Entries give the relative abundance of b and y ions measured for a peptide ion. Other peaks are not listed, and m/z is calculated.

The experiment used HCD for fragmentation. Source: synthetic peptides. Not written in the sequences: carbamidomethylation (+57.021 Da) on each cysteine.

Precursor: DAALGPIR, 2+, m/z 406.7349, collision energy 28
(175.119, 80) (y1)
(187.071, 609) (b2)
(258.108, 440) (b3)
(278.184, 30) (y5++)
(371.193, 20) (b4)
(385.256, 130) (y3)
(442.277, 999) (y4)
(555.361, 599) (y5)
(626.398, 420) (y6)

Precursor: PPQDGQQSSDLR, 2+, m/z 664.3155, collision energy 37
(175.119, 150) (y1)
(195.113, 30) (b2)
(288.203, 999) (y2)
(323.171, 50) (b3)
(403.230, 20) (y3)
(438.198, 120) (b4)
(490.262, 40) (y4)
(495.220, 20) (b5)
(567.263, 10) (y10++)
(577.294, 120) (y5)
(615.789, 230) (y11++)
(623.278, 30) (b6)
(705.353, 100) (y6)
(751.337, 20) (b7)
(833.411, 30) (y7)
(890.433, 290) (y8)
(1005.460, 310) (y9)
(1040.428, 160) (b10)
(1133.518, 150) (y10)
(1230.571, 170) (y11)

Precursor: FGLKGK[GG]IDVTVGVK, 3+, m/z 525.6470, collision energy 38
(147.113, 689) (y1)
(205.097, 310) (b2)
(246.181, 170) (y2)
(303.203, 829) (y3)
(318.181, 70) (b3)
(402.271, 370) (y4)
(446.276, 70) (b4)
(503.319, 679) (y5)
(602.387, 539) (y6)
(629.380, 430) (y11++)
(685.922, 260) (y12++)
(714.433, 340) (y13++)
(717.414, 999) (y7)
(745.436, 220) (b6)
(830.498, 400) (y8)
(858.520, 90) (b7)
(973.547, 60) (b8)
(1072.615, 170) (b9)
(1129.658, 330) (y10)

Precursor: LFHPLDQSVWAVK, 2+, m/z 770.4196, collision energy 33
(147.113, 270) (y1)
(246.181, 180) (y2)
(261.160, 70) (b2)
(317.218, 110) (y3)
(398.219, 999) (b3)
(495.271, 10) (b4)
(503.298, 180) (y4)
(571.814, 180) (y10++)
(602.366, 20) (y5)
(612.314, 60) (b10++)
(640.343, 340) (y11++)
(689.398, 60) (y6)
(723.382, 50) (b6)
(817.457, 80) (y7)
(851.441, 50) (b7)
(932.484, 120) (y8)
(938.473, 70) (b8)
(1037.542, 120) (b9)
(1045.568, 130) (y9)
(1142.620, 999) (y10)
(1223.621, 40) (b10)
(1279.679, 40) (y11)
(1294.658, 80) (b11)
(1393.726, 20) (b12)

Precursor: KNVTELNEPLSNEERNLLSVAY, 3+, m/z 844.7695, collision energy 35
(182.081, 999) (y1)
(243.145, 60) (b2)
(253.118, 739) (y2)
(342.214, 120) (b3)
(352.187, 30) (y3)
(439.219, 30) (y4)
(443.261, 70) (b4)
(464.740, 100) (b8++)
(513.267, 150) (b9++)
(569.809, 30) (b10++)
(572.304, 130) (b5)
(613.325, 30) (b11++)
(685.388, 140) (b6)
(754.391, 20) (y13++)
(799.431, 140) (b7)
(877.439, 30) (b15++)
(928.473, 320) (b8)
(934.461, 330) (b16++)
(991.003, 210) (b17++)
(1025.526, 130) (b9)
(1047.545, 120) (b18++)
(1091.061, 120) (b19++)
(1138.610, 80) (b10)
(1140.595, 30) (b20++)
(1225.642, 30) (b11)

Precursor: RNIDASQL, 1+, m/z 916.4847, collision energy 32
(271.151, 40) (b2)
(384.235, 60) (b3)
(499.262, 999) (b4)
(570.299, 50) (b5)
(657.331, 80) (b6)
(785.390, 80) (b7)

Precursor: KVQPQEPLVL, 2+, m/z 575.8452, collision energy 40
(132.102, 509) (y1)
(228.171, 60) (b2)
(231.170, 529) (y2)
(291.174, 70) (b5++)
(355.695, 80) (b6++)
(356.229, 579) (b3)
(404.222, 20) (b7++)
(441.307, 90) (y4)
(453.282, 30) (b4)
(581.341, 150) (b5)
(710.383, 999) (b6)
(795.461, 20) (y7)
(807.436, 60) (b7)
(920.520, 370) (b8)
(1019.588, 20) (b9)

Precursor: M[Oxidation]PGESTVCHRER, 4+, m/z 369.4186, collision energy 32
(175.119, 170) (y1)
(230.635, 30) (y3++)
(245.095, 100) (b2)
(253.122, 20) (y5+++)
(286.145, 40) (y6+++)
(299.164, 200) (y4++)
(302.117, 40) (b3)
(304.162, 60) (y2)
(379.180, 999) (y5++)
(428.714, 639) (y6++)
(431.159, 90) (b4)
(479.238, 180) (y7++)
(518.192, 30) (b5)
(522.754, 150) (y8++)
(587.275, 20) (y9++)
(597.322, 30) (y4)
(615.786, 120) (y10++)
(757.352, 20) (y5)

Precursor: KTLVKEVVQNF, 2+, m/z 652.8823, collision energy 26
(166.086, 220) (y1)
(230.150, 190) (b2)
(280.129, 999) (y2)
(343.234, 130) (b3)
(399.758, 20) (b7++)
(408.188, 509) (y3)
(442.302, 529) (b4)
(449.292, 70) (b8++)
(507.256, 210) (y4)
(513.321, 390) (b9++)
(570.343, 879) (b10++)
(606.325, 60) (y5)
(699.440, 140) (b6)
(735.367, 70) (y6)
(798.508, 460) (b7)
(863.462, 330) (y7)
(897.577, 839) (b8)
(962.531, 200) (y8)
(1025.635, 929) (b9)
(1075.615, 300) (y9)
(1139.678, 40) (b10)
(1176.662, 450) (y10)

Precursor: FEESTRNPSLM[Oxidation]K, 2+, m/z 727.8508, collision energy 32
(147.113, 699) (y1)
(277.118, 759) (b2)
(294.148, 639) (y2)
(406.161, 80) (b3)
(407.232, 200) (y3)
(494.264, 220) (y4)
(524.738, 190) (b9++)
(581.280, 180) (b10++)
(589.795, 310) (y10++)
(591.317, 100) (y5)
(654.317, 90) (y11++)
(654.798, 70) (b11++)
(750.342, 280) (b6)
(864.385, 480) (b7)
(961.437, 80) (b8)
(1048.469, 490) (b9)
(1161.553, 999) (b10)
(1178.583, 180) (y10)
(1308.589, 210) (b11)

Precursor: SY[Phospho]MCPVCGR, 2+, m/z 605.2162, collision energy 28
(175.119, 40) (y1)
(232.140, 80) (y2)
(294.650, 30) (y5++)
(331.069, 639) (b2)
(374.665, 50) (y6++)
(392.171, 140) (y3)
(440.185, 10) (y7++)
(462.109, 290) (b3)
(491.239, 30) (y4)
(588.292, 999) (y5)
(622.140, 90) (b4)
(748.323, 400) (y6)
(879.363, 460) (y7)
(1122.393, 10) (y8)

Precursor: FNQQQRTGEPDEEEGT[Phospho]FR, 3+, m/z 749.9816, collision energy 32
(175.119, 180) (y1)
(262.119, 390) (b2)
(322.187, 490) (y2)
(390.177, 170) (b3)
(480.736, 80) (b8++)
(518.236, 70) (b4)
(545.257, 120) (b9++)
(560.223, 80) (y4)
(580.219, 340) (y9++)
(689.265, 110) (y5)
(947.351, 170) (y7)
(993.913, 130) (y16++)
(1089.507, 999) (b9)
(1159.430, 350) (y9)